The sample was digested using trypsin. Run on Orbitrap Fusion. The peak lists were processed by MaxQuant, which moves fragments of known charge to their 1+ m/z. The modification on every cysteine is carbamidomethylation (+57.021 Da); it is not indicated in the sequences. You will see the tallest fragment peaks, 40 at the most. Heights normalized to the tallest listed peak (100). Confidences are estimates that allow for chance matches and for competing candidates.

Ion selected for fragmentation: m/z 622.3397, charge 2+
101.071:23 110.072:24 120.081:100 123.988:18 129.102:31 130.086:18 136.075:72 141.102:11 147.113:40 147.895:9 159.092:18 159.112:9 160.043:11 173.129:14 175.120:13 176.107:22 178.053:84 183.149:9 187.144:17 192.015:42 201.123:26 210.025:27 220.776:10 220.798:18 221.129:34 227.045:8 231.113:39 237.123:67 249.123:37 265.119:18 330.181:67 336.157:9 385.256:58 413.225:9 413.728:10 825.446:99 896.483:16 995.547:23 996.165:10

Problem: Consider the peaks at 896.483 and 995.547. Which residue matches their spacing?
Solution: That is a gap of 99.064, so it matches valine (V) (residue mass 99.068).

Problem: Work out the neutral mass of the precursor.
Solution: 1242.665 Da, obtained as 2 × (m/z − 1.00728).

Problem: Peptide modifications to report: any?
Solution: No modifications to list.

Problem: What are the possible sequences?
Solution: FTVAPLDDPLR
Estimated probability: 0.99
Also possible: none in contention

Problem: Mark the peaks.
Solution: y1 175.120 | y3 385.256 | y7 825.446 | y7^2 413.225 | y8 896.483 | y9 995.547 | b2 249.123 | b2-H2O 231.113 | b3-H2O 330.181 | a2 221.129 | int(TV-CO) 173.129 | int(TV) 201.123 | immonium F 120.081

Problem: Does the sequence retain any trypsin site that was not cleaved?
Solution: Missed sites: 0.

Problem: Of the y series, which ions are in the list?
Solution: y1, y3, y7, y8 and y9.